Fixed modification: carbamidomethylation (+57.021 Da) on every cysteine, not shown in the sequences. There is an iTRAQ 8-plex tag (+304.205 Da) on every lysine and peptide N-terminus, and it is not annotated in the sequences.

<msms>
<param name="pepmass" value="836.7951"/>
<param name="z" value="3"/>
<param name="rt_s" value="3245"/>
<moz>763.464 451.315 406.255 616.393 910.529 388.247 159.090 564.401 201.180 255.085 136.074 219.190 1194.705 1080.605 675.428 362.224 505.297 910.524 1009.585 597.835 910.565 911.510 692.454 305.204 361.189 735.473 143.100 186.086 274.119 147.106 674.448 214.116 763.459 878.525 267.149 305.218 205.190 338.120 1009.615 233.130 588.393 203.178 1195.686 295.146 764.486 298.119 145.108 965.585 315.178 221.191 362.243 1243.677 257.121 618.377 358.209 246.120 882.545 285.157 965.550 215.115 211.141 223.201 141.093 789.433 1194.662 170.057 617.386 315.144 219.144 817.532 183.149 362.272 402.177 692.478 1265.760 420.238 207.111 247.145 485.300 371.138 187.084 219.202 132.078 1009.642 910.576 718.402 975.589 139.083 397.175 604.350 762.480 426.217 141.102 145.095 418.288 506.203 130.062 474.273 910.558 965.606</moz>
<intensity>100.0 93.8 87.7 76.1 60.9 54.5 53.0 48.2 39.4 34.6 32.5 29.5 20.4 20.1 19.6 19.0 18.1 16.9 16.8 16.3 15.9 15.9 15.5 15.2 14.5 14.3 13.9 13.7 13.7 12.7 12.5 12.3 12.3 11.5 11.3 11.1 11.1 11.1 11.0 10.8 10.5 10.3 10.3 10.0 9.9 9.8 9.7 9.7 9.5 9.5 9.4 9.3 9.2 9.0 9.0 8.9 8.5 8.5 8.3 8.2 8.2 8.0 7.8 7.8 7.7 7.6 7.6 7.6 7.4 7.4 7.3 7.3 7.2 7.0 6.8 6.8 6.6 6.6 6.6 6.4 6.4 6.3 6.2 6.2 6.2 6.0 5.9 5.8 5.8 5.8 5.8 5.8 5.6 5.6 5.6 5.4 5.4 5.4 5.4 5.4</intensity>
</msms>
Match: TPIFFVNAAYDSWQIK
Reliability: 99%
Molecular formula: C106[13C]14H178N26[15N]2O30
Cleavages seen: 13 of 15
Precursor neutral mass: 2507.363 Da
Residues the ladder does not order: P2-I3, N7-A8
Peak identities:
* 451.32 = y1
* 564.40 = y2
* 692.45 = y3
* 878.53 = y4
* 965.59 = y5
* 1080.61 = y6
* 1243.68 = y7
* 406.26 = b1
* 616.39 = b3
* 763.46 = b4
* 910.53 = b5
* 1009.62 = b6
* 1194.66 = b8
* 674.45 = y3-H2O
* 675.43 = y3-NH3
* 485.30 = b2-H2O
* 588.39 = a3
* 186.09 = int(NA)
* 214.12 = int(VN)
* 246.12 = int(SW-CO)
* 247.15 = int(FV)
* 257.12 = int(NAA)
* 274.12 = int(SW)
* 285.16 = int(VNA)
* 315.14 = int(WQ)
* 358.21 = int(PIF)
* 402.18 = int(SWQ)
* 604.35 = int(PIFFV)
* 136.07 = immonium Y
* 159.09 = immonium W

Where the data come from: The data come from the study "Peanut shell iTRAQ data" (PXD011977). This sample is of Arachis hypogaea origin. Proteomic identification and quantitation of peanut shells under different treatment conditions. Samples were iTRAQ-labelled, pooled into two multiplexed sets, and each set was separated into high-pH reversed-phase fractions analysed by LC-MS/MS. The sample: run type: fraction series; material: shell; extract: high-pH reversed-phase peptide fraction; itraq channels: mixed treatment conditions. The digesting enzyme was trypsin. Acquired on TripleTOF 5600.